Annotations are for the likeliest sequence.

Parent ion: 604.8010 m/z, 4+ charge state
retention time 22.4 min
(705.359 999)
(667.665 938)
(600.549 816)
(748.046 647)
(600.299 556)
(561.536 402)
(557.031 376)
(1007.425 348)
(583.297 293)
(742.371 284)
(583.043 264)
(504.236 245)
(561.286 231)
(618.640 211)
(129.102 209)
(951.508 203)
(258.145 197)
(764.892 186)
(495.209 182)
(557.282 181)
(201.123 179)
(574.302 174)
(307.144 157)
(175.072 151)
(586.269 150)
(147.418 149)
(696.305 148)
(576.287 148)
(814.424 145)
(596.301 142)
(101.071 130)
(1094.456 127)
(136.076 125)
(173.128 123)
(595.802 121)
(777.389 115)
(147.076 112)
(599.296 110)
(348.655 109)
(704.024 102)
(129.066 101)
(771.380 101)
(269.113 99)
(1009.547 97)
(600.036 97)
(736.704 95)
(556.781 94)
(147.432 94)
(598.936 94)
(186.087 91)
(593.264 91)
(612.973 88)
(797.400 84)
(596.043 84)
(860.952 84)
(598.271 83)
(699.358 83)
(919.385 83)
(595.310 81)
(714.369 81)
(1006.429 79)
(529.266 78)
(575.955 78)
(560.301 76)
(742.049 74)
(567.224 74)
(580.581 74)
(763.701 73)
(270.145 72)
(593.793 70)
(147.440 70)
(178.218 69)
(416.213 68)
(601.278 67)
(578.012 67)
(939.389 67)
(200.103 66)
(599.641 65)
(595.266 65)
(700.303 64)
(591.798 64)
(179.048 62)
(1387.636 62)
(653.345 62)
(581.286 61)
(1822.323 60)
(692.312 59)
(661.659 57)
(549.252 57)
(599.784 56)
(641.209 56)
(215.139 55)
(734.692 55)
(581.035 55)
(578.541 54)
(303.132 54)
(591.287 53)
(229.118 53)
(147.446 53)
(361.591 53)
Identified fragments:
307.144  y2
696.305  y5
348.655  y5²⁺
575.955  y14³⁺
618.640  y15³⁺
667.665  y16³⁺
705.359  y17³⁺
748.046  y18³⁺
561.286  y18⁴⁺
583.043  y19⁴⁺
175.072  b2
303.132  b3
416.213  b4
653.345  b11²⁺
860.952  b15²⁺
574.302  b15³⁺
704.024  b18³⁺
129.102  y1-H2O
147.076  a2
600.299  p-H2O⁴⁺
600.549  p-NH3⁴⁺
101.071  imm Q
136.076  imm Y
561.536  y18⁴⁺ iso1
576.287  y14³⁺ iso1
583.297  y19⁴⁺ iso1
Peptide: SSQLFQHARIHTGEKPYEC(+57.02)K (0.90)
Mods: carbamidomethylation on C19
Formula: C105H162N32O32S
Monoisotopic mass: 2415.1754 Da
Share of listed intensity explained: 49%
Bond coverage: 9 of 19
Precursor neutral mass: 2415.175 Da
Order not fixed by the main ion series: H7-H11, T12-K15, P16-E18, C19-K20

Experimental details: Recorded for this sample: run type: standard. Ion dissociation was performed by HCD. Material: synthetic peptides.